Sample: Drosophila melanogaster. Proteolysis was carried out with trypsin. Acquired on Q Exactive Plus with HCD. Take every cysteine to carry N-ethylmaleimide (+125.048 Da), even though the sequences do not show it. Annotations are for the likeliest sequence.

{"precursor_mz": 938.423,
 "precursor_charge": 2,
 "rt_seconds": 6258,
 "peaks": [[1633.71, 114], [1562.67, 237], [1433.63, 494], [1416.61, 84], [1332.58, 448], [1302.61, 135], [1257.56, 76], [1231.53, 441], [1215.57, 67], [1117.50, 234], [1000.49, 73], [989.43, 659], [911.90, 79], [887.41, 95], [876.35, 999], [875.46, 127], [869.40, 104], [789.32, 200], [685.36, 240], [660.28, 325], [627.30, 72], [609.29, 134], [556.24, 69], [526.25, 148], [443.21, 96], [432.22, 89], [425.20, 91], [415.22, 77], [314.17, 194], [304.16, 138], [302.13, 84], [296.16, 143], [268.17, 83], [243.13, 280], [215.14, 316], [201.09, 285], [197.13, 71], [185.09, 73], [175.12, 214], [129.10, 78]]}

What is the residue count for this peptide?
Number of residues: 15.

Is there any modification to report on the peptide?
No, nothing to report.

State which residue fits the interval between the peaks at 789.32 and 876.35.
The gap comes to 87.03. The residue that fits is serine (S), residue mass 87.03.

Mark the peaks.
175.12: y1 | 201.09: internal AE | 215.14: a2 | 243.13: b2 | 296.16: b3-H2O | 302.13: internal AET | 304.16: y2 | 314.17: b3 | 415.22: a4 | 425.20: b4-H2O | 432.22: y3 | 443.21: b4 | 526.25: b5-H2O | 627.30: b6-H2O | 660.28: y4 | 789.32: y5 | 869.40: b8-H2O | 876.35: y6 | 887.41: b8 | 989.43: y7 | 1000.49: b9 | 1117.50: y8 | 1231.53: y9 | 1332.58: y10 | 1416.61: y11-NH3 | 1433.63: y11 | 1562.67: y12 | 1633.71: y13

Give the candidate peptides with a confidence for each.
ELAETTNQLSECQER
Confidence: near certain